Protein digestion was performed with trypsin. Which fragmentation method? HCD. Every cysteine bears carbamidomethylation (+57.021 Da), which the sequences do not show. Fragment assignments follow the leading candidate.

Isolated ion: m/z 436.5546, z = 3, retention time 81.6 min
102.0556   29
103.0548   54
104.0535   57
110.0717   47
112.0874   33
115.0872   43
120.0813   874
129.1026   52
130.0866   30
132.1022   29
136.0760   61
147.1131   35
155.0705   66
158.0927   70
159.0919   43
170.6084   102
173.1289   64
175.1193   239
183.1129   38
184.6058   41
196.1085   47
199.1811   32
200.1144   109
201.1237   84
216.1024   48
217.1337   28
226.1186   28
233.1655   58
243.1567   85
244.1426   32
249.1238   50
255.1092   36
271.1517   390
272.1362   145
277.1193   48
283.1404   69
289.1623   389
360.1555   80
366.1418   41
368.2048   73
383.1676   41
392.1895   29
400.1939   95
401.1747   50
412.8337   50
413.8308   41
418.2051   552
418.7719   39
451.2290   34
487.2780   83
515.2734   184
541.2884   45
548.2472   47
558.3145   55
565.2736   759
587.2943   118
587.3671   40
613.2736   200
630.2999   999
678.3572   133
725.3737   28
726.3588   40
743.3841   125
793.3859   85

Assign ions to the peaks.
b5 630.2999
imm F 120.0813
y4 565.2736
y3 418.2051
b2 271.1517
y2 289.1623
y1 175.1193
b5-17 613.2736
b4 515.2734
y2-17 272.1362
y5 678.3572
b6 743.3841
b1 200.1144
y3-18 400.1939
a2 243.1567
y6 793.3859
a4 487.2780
internal PFD 360.1555
b3 368.2048
y1-17 158.0927
y4^2 283.1404
internal FE-28 249.1238
y3-17 401.1747
internal FE 277.1193
y4-17 548.2472
b3^2 184.6058
b6-17 726.3588
imm R-17 112.0874
imm E 102.0556
b6-18 725.3737

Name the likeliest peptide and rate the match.
[Carbamyl]-RAPFDLFENR [very strong, 99%]

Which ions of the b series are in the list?
b1, b2, b3, b4, b5 and b6.